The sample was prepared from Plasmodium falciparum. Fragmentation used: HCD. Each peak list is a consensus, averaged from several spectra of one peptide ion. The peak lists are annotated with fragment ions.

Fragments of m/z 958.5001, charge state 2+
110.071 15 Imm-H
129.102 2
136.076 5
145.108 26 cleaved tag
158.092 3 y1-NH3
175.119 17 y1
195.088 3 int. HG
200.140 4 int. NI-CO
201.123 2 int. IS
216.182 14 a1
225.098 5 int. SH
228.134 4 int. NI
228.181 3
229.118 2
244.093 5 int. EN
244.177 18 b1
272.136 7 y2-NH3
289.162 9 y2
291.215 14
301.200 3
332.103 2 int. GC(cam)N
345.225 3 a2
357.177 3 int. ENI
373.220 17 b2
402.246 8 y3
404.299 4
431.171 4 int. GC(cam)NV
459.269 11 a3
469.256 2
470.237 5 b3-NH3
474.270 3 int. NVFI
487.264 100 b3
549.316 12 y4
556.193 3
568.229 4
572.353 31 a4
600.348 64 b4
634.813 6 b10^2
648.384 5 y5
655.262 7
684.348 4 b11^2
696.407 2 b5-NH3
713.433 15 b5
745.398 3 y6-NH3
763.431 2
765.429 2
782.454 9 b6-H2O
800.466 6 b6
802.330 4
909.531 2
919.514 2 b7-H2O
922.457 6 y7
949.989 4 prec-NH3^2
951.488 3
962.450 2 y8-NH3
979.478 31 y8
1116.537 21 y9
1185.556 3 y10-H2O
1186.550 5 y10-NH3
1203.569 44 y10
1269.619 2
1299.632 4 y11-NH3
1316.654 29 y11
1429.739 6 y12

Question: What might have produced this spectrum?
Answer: (itraq4)-VENIISHGC(cam)NVFINR, 0.99

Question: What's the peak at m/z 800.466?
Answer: The peak at m/z 800.466 is the ion b6, which here means the first 6 residues (VENIIS), charge 1+.

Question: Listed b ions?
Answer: b1, b2, b3, b4, b5, b6, b10 and b11.

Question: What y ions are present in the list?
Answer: y1, y2, y3, y4, y5, y7, y8, y9, y10, y11 and y12.